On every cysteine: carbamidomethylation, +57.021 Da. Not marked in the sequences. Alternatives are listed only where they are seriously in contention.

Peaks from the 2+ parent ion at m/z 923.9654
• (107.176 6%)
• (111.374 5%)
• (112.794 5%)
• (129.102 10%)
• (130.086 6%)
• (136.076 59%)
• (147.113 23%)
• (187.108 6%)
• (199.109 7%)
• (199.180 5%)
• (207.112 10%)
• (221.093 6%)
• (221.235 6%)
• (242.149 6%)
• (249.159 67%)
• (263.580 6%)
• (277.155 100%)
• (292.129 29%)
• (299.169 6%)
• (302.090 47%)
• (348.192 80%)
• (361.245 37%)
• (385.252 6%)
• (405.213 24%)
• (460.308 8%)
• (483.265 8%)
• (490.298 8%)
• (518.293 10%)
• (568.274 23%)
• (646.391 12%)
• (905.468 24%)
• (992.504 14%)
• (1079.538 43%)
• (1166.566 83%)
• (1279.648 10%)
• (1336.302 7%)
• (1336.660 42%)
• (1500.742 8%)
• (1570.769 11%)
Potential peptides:
#1 YLAYGLSSSGSDWVTIK (0.99)
Chemical formula: C85H127N19O27
Theoretical neutral mass: 1845.9149 Da
Precursor error: +0.7 ppm
Backbone bonds with an ion: 12 of 16
Stretches of unproven order: Y1-L2, G10-D12, T15-I16
Peaks accounted for: y1 = 147.113 | y3 = 361.245 | y4 = 460.308 | y5 = 646.391 | y8 = 905.468 | y9 = 992.504 | y10 = 1079.538 | y11 = 1166.566 | y12 = 1279.648 | y13 = 1336.660 | y15 = 1570.769 | b2 = 277.155 | b3 = 348.192 | b5 = 568.274 | y1-H2O = 129.102 | y1-NH3 = 130.086 | a2 = 249.159 | YG internal = 221.093 | AYG internal = 292.129 | LAYG internal = 405.213 | Y immonium = 136.076

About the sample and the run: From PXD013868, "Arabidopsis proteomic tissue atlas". Sample organism: Arabidopsis thaliana. Atlas of the proteome and phosphoproteome of 30 tissues of Arabidopsis thaliana Col-0, with protein complex profiling by size-exclusion chromatography in leaf, flower and root, and a seed protein chase experiment with cycloheximide or MG132 over 8 to 24 h. Each sample was deeply fractionated offline, so runs are fractions of samples. The sample: strain: Columbia-0; genotype: wild type. Proteins were proteolysed with trypsin. How were the spectra acquired? On Q Exactive HF, using HCD.